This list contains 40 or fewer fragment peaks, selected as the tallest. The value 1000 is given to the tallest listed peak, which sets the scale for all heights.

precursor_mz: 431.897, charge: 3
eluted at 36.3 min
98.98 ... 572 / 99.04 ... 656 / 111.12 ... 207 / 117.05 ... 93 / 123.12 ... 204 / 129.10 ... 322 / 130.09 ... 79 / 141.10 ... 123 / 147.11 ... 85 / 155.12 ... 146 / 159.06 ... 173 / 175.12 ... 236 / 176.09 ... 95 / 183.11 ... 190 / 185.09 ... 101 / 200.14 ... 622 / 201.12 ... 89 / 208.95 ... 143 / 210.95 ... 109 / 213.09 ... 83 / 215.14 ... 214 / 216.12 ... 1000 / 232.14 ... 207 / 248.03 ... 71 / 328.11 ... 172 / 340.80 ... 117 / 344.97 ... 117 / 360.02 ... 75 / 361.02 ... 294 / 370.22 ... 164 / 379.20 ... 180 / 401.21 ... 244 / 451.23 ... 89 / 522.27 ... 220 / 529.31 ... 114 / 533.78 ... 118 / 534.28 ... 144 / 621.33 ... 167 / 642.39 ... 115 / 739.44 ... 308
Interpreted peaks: {"175.12": "y(1)", "200.14": "a(2)", "328.11": "int PDD", "370.22": "y(6)(2+)", "401.21": "y(3)", "529.31": "y(4)", "533.78": "y(9)(2+)", "534.28": "y(9)(2+) iso1", "642.39": "y(5)", "739.44": "y(6)"}
Match: NLPDDPLKPER, very high
PTMs: none | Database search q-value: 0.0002 | Taxon: Nitrospira moscoviensis | Measured neutral mass: 1292.669 Da | Order taken from the database: N1-L2, P3-D5, P9-E10

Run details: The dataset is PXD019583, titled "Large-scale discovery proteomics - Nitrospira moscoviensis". The specimen is from Nitrospira moscoviensis. Conditions of this sample: run type: fraction series; strain: M-1; genome: NZ_CP011801.1; material: cells; medium: NOB mineral salts medium with nitrite; setting: membrane bioreactor, steady state; extract: soluble protein fraction, high pH reversed-phase fractionated; fraction: high pH fraction 2. Proteolytic enzyme: trypsin. Mass spectrometer used: Q Exactive.